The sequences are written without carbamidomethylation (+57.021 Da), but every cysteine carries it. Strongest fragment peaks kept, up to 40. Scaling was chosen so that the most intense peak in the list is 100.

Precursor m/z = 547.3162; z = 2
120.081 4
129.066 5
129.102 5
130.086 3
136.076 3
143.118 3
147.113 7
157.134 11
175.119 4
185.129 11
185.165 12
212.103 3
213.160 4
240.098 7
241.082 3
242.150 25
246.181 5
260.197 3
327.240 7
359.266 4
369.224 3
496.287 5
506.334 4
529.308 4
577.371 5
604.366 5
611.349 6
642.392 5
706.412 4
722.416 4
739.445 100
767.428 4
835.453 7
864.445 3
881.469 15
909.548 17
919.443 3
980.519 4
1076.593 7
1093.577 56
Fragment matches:
y1 +K: 147.113
y2 +L: 260.197
y3 +V: 359.266
y6 +GST: 604.366
y7 +Y: 767.428
y8 +N: 881.469
b2 +LV: 213.160
y1-H2O: 129.102
y1-NH3: 130.086
y8-NH3: 864.445
a2: 185.165
imm(Y): 136.076
Call: LVNYGSTVLK (confidence 99%)
Modifications: none | Formula: C50H84N12O15 | Calculated mass: 1092.6179 Da | Share of listed intensity explained: 17% | Backbone bonds with an ion: 6 of 9 | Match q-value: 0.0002 | Order not shown by the fragments: L1-V2, G5-T7
Likely interfering peptide: ALGLPIERPK (2+), giving b2 185.129, b3 242.150, y4 529.308, y5 642.392, y6 739.445, y8 909.548

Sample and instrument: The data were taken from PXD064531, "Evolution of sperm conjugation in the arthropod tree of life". Sample details: organism: Cuerna striata; material: spermatostyles (pooled from several males); extract: SDS-PAGE gel slice, in-gel tryptic digest; fraction: gel slice 2. Enzyme used for proteolysis: trypsin. The measurements were made on Orbitrap Fusion Lumos.